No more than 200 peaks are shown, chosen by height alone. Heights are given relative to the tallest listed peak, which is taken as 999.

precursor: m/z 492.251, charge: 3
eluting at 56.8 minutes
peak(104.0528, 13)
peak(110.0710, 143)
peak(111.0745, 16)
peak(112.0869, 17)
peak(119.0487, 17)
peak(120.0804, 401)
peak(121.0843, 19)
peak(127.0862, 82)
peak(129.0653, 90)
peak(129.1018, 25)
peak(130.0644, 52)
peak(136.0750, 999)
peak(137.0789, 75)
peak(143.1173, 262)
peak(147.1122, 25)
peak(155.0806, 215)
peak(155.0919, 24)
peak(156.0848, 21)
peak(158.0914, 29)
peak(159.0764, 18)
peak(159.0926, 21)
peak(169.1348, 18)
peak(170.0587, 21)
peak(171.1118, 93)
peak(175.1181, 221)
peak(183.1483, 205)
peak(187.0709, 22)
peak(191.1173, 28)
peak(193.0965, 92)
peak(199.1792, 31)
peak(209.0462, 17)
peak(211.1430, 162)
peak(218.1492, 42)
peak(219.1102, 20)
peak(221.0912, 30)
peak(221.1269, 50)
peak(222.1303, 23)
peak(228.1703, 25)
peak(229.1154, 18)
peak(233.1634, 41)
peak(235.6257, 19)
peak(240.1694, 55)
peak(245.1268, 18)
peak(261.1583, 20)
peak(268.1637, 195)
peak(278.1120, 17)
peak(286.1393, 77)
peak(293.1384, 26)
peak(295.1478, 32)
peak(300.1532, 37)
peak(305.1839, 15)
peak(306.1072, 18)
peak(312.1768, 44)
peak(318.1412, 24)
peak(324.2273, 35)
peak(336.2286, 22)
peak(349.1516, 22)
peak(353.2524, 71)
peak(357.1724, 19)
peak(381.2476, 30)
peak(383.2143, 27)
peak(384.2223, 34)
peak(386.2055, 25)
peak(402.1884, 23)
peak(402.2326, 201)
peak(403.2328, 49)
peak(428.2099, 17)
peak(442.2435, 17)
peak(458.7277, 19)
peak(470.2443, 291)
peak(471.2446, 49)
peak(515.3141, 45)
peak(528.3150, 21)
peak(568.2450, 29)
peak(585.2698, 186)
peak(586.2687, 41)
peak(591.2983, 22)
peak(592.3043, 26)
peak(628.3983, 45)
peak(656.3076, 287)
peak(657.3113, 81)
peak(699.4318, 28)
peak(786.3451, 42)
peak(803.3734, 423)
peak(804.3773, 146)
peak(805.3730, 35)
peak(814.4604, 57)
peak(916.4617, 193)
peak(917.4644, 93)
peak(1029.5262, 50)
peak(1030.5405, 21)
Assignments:
mz,ion
175.1181,y1 +R
312.1768,y2 +H
383.2143,y3 +A
470.2443,y4 +S
235.6257,y4 2+
585.2698,y5 +D
293.1384,y5 2+
656.3076,y6 +A
803.3734,y7 +F
402.1884,y7 2+
916.4617,y8 +L
458.7277,y8 2+
592.3043,y11 2+ +GPL
129.0653,b2 +AG
349.1516,b4 +YG
158.0914,y1-NH3
295.1478,y2-NH3
568.2450,y5-NH3
786.3451,y7-NH3
127.0862,GP-CO internal
155.0806,GP internal
159.0764,SA internal
183.1483,PL-CO internal
187.0709,AD internal
191.1173,FA-CO internal
193.0965,GY-CO internal
211.1430,PL internal
219.1102,FA internal
221.0912,GY internal
233.1634,LF-CO internal
261.1583,LF internal
268.1637,GPL internal
278.1120,GYG internal
318.1412,YGP internal
324.2273,PLL internal
381.2476,GPLL internal
110.0710,H immonium
112.0869,R-NH3 immonium
120.0804,F immonium
136.0750,Y immonium
111.0745,H immonium isotope
121.0843,F immonium isotope
137.0789,Y immonium isotope
156.0848,GP internal isotope
471.2446,y4 isotope
586.2687,y5 isotope
657.3113,y6 isotope
804.3773,y7 isotope
917.4644,y8 isotope
Top hit: AGYGPLLFADSAHR 99%
Formula: C67H99N19O19 | Explained intensity: 75% | Bonds covered: 11 of 13 | Source protein: Putative Response regulator, CheY-like (NITMOv2_2130, A0A0K2GD68) | Residues: 23-36 | Species: Nitrospira moscoviensis

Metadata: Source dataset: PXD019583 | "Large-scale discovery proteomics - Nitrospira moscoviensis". Organism(s): Nitrospira moscoviensis. The sample was digested using trypsin. The mass spectrometer used for acquisition was Q Exactive.